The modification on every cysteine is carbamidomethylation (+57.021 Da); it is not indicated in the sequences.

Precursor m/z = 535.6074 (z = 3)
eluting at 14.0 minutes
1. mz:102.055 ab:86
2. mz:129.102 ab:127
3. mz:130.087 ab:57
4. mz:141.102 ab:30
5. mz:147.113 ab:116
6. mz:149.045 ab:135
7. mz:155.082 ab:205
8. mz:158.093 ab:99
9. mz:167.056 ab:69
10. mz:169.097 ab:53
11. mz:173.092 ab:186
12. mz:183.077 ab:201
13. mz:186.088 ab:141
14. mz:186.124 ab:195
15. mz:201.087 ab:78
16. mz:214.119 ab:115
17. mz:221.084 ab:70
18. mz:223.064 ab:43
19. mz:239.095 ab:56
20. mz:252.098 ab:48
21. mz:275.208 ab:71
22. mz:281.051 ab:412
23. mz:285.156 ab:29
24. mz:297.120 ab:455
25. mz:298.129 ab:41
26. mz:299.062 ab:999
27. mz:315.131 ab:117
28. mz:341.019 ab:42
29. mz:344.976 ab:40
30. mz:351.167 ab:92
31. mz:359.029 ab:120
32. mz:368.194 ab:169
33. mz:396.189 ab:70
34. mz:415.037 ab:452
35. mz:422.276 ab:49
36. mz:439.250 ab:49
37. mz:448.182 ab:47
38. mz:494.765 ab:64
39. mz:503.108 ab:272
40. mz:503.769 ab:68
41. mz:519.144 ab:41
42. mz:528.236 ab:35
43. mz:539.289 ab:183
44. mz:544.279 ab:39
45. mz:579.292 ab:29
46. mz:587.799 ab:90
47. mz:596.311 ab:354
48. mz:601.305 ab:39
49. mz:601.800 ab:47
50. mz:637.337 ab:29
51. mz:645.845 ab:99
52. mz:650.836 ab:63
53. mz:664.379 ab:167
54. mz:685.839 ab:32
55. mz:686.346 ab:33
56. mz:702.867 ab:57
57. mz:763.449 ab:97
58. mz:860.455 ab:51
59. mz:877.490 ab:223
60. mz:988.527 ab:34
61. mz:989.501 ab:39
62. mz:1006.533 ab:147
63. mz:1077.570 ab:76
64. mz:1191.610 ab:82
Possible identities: {"EANVNAENVQNFKK": 0.99}
Elemental formula: C68H109N21O24 | Error: +3.1 ppm | Cleavages seen: 11 of 13 | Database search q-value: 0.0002 | Measured neutral mass: 1603.800 Da | Residues the ladder does not order: E1-A2, Q10-N11
Ion assignments: 147.113 y1 | 275.208 y2 | 422.276 y3 | 664.379 y5 | 763.449 y6 | 877.490 y7 | 439.250 y7^2+ | 1006.533 y8 | 503.769 y8^2+ | 1077.570 y9 | 539.289 y9^2+ | 1191.610 y10 | 596.311 y10^2+ | 645.845 y11^2+ | 702.867 y12^2+ | 201.087 b2 | 315.131 b3 | 528.236 b5 | 129.102 y1-H2O | 130.087 y1-NH3 | 988.527 y8-H2O | 989.501 y8-NH3 | 494.765 y8-H2O^2+ | 587.799 y10-NH3^2+ | 637.337 y11-NH3^2+ | 183.077 b2-H2O | 297.120 b3-H2O | 396.189 b4-H2O | 102.055 a1 | 173.092 a2 | 158.093 internal AN-CO | 186.088 internal AN | 186.124 internal NV-CO | 214.119 internal NV | 285.156 internal ANV

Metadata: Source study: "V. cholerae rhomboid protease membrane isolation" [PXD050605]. The sample was sourced from Vibrio cholerae O1 biovar El Tor str. N16961. Conditions of this sample: strain: N16961; material: membrane fraction; fraction: gel band 10. Proteins were proteolysed with trypsin. Data were collected on Orbitrap Fusion Lumos.